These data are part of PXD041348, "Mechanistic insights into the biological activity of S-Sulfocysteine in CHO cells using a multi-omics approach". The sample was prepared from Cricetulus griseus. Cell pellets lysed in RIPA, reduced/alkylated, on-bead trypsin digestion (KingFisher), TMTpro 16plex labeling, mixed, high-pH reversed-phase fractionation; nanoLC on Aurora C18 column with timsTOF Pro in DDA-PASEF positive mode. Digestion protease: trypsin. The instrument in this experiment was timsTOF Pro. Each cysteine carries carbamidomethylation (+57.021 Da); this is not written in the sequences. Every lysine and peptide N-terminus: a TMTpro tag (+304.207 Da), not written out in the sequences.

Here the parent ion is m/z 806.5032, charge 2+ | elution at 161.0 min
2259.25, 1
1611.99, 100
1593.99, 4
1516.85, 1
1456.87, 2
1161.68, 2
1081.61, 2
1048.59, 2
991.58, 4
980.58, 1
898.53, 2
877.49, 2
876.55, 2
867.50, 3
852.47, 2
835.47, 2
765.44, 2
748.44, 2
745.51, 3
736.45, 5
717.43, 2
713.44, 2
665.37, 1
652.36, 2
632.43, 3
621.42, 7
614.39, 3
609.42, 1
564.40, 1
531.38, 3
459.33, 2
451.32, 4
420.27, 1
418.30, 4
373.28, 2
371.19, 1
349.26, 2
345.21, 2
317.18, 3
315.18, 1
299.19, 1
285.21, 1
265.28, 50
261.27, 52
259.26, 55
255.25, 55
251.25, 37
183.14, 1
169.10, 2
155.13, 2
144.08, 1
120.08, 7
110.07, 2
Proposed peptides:
  LLTLMDGLK [fairly high, 90%]
PTMs: only the fixed ones
Precursor error: -0.5 ppm
Intensity explained: 32%
Peptide ends: one end was not made by the enzyme
Order taken from the database: none
Explained peaks: 418.30 [b1] | 451.32 [y1] | 531.38 [b2] | 564.40 [y2] | 621.42 [y3] | 632.43 [b3] | 736.45 [y4] | 745.51 [b4] | 867.50 [y5] | 876.55 [b5] | 980.58 [y6] | 991.58 [b6] | 1048.59 [b7] | 1081.61 [y7] | 1161.68 [b8] | 1611.99 [parent]